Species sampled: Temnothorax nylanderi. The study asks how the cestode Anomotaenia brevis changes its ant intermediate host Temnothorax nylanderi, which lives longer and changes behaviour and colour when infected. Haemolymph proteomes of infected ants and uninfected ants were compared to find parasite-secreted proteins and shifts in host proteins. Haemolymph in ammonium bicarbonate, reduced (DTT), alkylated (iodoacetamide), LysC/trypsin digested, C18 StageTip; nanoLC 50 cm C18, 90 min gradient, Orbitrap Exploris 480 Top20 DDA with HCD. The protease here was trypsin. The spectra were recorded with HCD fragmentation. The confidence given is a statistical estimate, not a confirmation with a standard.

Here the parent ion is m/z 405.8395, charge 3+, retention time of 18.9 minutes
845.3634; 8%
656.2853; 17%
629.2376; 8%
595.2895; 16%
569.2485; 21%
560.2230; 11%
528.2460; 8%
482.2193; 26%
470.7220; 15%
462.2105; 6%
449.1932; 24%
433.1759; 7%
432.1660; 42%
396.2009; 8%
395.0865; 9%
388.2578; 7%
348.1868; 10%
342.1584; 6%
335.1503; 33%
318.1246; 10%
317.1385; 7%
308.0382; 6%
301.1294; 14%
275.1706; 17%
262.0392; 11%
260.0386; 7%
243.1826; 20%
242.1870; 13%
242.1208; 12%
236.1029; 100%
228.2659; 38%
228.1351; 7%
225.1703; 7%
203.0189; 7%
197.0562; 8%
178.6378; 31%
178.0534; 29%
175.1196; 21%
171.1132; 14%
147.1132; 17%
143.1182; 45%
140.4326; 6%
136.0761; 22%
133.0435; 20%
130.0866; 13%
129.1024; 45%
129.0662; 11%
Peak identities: 133.0435 immonium C(cam), 175.1196 y1, 317.1385 b2, 318.1246 y2-NH3, 335.1503 y2, 432.1660 b3, 482.2193 y3, 560.2230 b4, 569.2485 y4, 629.2376 b5-H2O, 656.2853 y5
Putative peptide: RC[+57.0215]DQSSFC[+57.0215]R (prob. 0.99)
PTMs: carbamidomethylation on C2 and carbamidomethylation on C8
Elemental formula: C46H74N18O17S2
Mass error: +3.8 ppm
Explained intensity: 26%
Cleavages seen: 7 of 8
Precursor neutral mass: 1214.497 Da
Order not shown by the fragments: R1-C2